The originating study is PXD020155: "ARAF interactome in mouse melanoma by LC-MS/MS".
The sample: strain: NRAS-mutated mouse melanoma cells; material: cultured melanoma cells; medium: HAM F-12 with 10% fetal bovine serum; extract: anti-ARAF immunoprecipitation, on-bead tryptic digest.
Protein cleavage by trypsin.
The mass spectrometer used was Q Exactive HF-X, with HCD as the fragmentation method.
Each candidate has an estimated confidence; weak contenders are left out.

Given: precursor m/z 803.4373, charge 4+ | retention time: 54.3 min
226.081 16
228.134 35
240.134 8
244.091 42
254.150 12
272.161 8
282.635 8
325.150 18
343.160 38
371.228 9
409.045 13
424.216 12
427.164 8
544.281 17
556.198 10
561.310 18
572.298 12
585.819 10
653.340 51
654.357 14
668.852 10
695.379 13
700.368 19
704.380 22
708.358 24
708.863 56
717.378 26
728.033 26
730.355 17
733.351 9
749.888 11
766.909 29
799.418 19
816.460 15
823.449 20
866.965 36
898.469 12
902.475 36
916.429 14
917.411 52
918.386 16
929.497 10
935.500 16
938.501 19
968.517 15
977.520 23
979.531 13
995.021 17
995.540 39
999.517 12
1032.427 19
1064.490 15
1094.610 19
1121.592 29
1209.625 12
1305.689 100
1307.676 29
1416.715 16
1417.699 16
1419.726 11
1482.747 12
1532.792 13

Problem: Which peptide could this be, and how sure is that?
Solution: ENVVQKTPVVQNAASIVQPSPAHVGQQGLSK, 99%

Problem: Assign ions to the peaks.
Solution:
ion	m/z
b2-18	226.081
int. VQ	228.134
b2	244.091
b3-18	325.150
b3	343.160
int. ASIV	371.228
b4-18	424.216
y11^2+	561.310
y13^2+	653.340
b12^2+	668.852
b13-18^2+	695.379
y7-17	700.368
b13^2+	704.380
y14-18^2+	708.358
y14-17^2+	708.863
y7	717.378
y15^2+	766.909
b7	799.418
y8	816.460
y16^2+	823.449
y17^2+	866.965
y18^2+	902.475
y19-17^2+	929.497
y9-18	935.500
b9-18	977.520
y20^2+	995.021
b9	995.540
b10	1094.610
y11	1121.592
y13	1305.689
y14-17	1416.715
y15	1532.792

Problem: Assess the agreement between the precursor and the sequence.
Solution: Calculation gives m/z 803.4362, hence an error of +1.4 ppm.

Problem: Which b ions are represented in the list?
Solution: b2, b3, b7, b9, b10, b12 and b13.